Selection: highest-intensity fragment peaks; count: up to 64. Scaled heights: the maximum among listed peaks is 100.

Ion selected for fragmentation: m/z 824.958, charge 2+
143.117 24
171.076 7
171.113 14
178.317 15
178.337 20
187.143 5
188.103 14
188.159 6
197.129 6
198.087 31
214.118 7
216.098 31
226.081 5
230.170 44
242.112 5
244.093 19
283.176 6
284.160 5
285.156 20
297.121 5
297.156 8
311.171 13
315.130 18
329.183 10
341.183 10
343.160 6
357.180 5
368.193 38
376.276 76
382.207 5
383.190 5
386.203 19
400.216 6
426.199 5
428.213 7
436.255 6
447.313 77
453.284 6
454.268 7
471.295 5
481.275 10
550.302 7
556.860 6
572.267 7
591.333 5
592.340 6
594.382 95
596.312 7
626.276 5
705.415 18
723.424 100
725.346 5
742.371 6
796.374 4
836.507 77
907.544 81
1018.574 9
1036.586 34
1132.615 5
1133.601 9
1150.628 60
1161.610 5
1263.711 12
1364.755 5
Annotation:
y1 376.276
y2 447.313
y3 594.382
y4 723.424
y5 836.507
y6 907.544
y7 1036.586
y8 1150.628
y9 1263.711
y10 1364.755
b2 171.113
b3 285.156
b4 386.203
b7 742.371
y4-H2O 705.415
y7-H2O 1018.574
y8-H2O 1132.615
y8-NH3 1133.601
b4-H2O 368.193
b5-H2O 481.275
b7-NH3 725.346
a2 143.117
int. NT-CO 188.103
int. NT-H2O 198.087
int. VN 214.118
int. NT 216.098
int. NE-H2O 226.081
int. NE 244.093
int. NEA-H2O 297.121
int. NTL-H2O 311.171
int. NEA 315.130
int. NTL 329.183
int. LNEA 428.213
cleaved tag 230.170
Possible sequences:
#1 AVNTLNEALEFAK[TMT6plex] (prob. 99%)
Modified residues: a TMT 6/10/11-plex tag on K13 | Calculated monoisotopic mass: 1647.9035 Da | Explained intensity: 83% | Backbone bonds with an ion: 11 of 12 | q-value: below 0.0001 | Source protein: Carbamoyl-phosphate synthase [ammonia], mitochondrial (CPS1, P31327) | Taxon: Homo sapiens | Neutral mass: 1647.901 Da

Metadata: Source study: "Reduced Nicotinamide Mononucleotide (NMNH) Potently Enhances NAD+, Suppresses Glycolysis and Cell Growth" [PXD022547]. Species: Homo sapiens. The sample: material: cultured cells. Proteolysis was carried out with trypsin. Precursors were fragmented using HCD; instrument: Orbitrap Fusion Lumos.